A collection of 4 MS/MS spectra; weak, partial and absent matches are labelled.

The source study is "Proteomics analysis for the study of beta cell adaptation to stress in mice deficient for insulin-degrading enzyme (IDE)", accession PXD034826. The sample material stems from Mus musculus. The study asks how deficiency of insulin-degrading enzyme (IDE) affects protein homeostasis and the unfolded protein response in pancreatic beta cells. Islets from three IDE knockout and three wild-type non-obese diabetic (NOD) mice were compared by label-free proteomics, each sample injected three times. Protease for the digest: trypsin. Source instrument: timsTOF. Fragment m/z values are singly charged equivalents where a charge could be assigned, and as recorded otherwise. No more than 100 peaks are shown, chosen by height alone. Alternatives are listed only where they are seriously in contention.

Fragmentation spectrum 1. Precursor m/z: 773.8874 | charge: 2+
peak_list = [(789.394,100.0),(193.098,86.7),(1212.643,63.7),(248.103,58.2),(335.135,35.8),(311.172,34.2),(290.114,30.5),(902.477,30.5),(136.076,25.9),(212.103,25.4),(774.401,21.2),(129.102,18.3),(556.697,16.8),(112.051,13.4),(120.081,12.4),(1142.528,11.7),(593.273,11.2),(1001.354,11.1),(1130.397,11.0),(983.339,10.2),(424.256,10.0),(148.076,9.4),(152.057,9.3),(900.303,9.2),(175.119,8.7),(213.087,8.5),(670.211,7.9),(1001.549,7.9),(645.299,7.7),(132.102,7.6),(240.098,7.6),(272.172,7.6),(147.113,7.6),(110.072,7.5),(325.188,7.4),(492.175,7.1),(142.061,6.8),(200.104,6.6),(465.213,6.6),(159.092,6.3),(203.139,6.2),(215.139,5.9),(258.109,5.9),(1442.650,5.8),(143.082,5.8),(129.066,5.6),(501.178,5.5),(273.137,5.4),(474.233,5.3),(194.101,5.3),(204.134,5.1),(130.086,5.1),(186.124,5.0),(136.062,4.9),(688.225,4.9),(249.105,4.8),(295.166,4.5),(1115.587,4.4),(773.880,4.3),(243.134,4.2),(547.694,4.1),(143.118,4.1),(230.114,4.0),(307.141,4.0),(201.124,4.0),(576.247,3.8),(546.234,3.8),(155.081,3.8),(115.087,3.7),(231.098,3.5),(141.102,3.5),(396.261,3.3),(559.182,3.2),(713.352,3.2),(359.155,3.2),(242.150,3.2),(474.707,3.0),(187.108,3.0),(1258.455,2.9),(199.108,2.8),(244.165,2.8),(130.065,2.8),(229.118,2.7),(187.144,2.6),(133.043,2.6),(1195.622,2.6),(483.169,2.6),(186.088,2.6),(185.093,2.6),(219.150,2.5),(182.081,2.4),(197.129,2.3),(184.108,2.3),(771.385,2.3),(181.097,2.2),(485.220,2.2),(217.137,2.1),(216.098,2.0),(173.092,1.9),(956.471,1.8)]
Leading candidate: (cam)-YNPNVLPVQC(cam)TGK [75%]
Measured neutral mass: 1545.760 Da
Interpreted peaks: [(147.113, "y1"), (204.134, "y2"), (465.213, "y4"), (593.273, "y5"), (789.394, "y7"), (902.477, "y8"), (1001.549, "y9"), (1115.587, "y10"), (1212.643, "y11"), (335.135, "b2"), (546.234, "b4"), (645.299, "b5"), (129.102, "y1-18"), (130.086, "y1-17"), (186.124, "y2-18"), (187.108, "y2-17"), (576.247, "y5-17"), (771.385, "y7-18"), (1195.622, "y11-17"), (193.098, "a1"), (307.141, "a2"), (184.108, "int NP-28"), (197.129, "int PV"), (212.103, "int NP"), (311.172, "int PNV"), (325.188, "int PVQ"), (424.256, "int PNVL"), (485.220, "int PVQC(cam)"), (133.043, "imm C(cam)"), (136.076, "imm Y"), (194.101, "a1 13C")]

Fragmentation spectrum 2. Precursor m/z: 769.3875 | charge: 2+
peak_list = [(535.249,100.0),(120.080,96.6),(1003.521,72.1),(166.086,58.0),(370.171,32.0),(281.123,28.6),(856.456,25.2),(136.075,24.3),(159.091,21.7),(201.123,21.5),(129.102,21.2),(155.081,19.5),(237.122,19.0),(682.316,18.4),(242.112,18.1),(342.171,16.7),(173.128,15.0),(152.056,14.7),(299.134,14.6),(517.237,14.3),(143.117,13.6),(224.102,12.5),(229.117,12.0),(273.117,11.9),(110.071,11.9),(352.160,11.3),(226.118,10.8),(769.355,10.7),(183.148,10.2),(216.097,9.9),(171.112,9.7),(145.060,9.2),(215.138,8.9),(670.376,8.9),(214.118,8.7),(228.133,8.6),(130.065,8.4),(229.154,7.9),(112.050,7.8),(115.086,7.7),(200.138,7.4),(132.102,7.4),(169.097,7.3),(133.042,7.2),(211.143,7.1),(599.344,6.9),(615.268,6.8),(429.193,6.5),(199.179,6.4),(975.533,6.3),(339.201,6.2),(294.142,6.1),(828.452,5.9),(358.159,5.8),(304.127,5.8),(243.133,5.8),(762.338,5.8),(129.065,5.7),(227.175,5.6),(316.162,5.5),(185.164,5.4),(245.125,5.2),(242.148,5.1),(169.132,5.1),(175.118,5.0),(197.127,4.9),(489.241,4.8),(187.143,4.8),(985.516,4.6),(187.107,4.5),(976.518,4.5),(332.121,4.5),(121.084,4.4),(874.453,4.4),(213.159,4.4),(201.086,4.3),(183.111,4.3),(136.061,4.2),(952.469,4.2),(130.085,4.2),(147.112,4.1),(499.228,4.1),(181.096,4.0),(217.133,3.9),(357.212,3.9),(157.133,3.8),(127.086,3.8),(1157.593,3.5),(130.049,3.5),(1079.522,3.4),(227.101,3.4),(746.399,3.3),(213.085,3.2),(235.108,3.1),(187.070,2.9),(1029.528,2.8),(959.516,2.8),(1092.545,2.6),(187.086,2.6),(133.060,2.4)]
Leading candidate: KLDLEAWFPGSGAF [99%]
Error: -0.5 ppm
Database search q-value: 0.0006
Measured neutral mass: 1536.760 Da
Order taken from the database: K1-D3, L4-A6, P9-G10
Interpreted peaks: [(166.086, "y1"), (237.122, "y2"), (294.142, "y3"), (535.249, "y6"), (682.316, "y7"), (357.212, "b3"), (670.376, "b6"), (856.456, "b7"), (1003.521, "b8"), (1157.593, "b10"), (517.237, "y6-18"), (339.201, "b3-18"), (985.516, "b8-18"), (828.452, "a7"), (127.086, "int PG-28"), (129.065, "int GA"), (145.060, "int GS"), (155.081, "int PG"), (201.086, "int EA"), (201.123, "int LD-28"), (215.138, "int LE-28"), (216.097, "int SGA"), (224.102, "int PGS-18"), (229.117, "int LD"), (242.112, "int PGS"), (243.133, "int LE"), (273.117, "int GSGA"), (299.134, "int PGSG"), (358.159, "int DLE"), (370.171, "int PGSGA"), (429.193, "int DLEA"), (120.080, "imm F"), (159.091, "imm W"), (121.084, "imm F 13C")]

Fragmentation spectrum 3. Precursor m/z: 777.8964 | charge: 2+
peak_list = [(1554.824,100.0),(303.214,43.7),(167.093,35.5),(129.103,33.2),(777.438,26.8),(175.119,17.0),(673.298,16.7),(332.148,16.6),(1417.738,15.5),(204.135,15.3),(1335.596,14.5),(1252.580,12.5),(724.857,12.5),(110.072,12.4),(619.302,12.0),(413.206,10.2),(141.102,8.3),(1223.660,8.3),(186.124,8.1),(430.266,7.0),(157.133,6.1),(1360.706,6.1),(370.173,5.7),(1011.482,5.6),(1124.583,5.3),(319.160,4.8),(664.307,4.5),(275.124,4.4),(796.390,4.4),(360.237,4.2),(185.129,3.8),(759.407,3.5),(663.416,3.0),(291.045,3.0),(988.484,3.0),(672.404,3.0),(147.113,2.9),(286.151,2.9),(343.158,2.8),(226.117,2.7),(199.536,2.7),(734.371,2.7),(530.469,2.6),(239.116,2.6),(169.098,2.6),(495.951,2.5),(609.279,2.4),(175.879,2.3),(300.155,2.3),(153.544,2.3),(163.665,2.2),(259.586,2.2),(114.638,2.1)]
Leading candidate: (cam)-HHVLHDQNVDKR [45%]; else H(cam)HVLHDQNVDKR [20%]; else HH(cam)VLHDQNVDKR [10%]
Measured neutral mass: 1553.778 Da
Interpreted peaks (best match): [(175.119, "y1"), (303.214, "y2"), (759.407, "y6"), (1011.482, "y8"), (1124.583, "y9"), (1223.660, "y10"), (1360.706, "y11"), (332.148, "b2"), (796.390, "b6"), (1252.580, "b10"), (413.206, "b3-18"), (167.093, "a1"), (110.072, "imm H")]

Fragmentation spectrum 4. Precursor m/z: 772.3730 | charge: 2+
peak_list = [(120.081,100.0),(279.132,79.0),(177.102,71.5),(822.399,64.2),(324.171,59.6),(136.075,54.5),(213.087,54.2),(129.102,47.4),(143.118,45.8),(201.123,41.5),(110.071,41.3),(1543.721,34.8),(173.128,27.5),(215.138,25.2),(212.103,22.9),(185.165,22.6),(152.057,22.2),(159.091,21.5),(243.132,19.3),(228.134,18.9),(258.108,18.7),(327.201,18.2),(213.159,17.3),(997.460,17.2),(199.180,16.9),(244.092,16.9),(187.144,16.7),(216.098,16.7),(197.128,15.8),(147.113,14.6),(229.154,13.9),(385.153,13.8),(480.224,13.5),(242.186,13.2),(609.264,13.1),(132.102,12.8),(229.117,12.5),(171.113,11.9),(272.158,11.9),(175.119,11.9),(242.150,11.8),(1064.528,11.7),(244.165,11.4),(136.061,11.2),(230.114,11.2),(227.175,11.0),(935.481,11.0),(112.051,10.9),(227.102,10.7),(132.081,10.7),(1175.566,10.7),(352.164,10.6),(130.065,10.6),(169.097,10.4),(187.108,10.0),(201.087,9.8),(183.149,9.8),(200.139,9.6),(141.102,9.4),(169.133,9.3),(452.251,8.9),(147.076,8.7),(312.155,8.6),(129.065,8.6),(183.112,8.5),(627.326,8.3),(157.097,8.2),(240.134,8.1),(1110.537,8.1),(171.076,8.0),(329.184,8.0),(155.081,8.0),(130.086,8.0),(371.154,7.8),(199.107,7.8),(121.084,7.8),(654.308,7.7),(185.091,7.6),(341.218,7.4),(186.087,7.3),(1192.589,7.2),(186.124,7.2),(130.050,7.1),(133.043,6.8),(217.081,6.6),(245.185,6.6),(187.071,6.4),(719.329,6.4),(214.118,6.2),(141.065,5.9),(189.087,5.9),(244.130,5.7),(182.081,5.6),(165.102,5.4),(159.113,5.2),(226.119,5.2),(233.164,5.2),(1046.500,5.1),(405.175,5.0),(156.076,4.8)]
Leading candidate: (cam)-FFQELPASDSAFK [70%]
Measured neutral mass: 1542.731 Da
Interpreted peaks: [(147.113, "y1"), (452.251, "y4"), (654.308, "y6"), (822.399, "y8"), (935.481, "y9"), (1064.528, "y10"), (1192.589, "y11"), (352.164, "b2"), (480.224, "b3"), (609.264, "b4"), (129.102, "y1-18"), (130.086, "y1-17"), (1046.500, "y10-18"), (1175.566, "y11-17"), (177.102, "a1"), (324.171, "a2"), (371.154, "int PASD"), (405.175, "int FQE"), (120.081, "imm F"), (121.084, "imm F 13C")]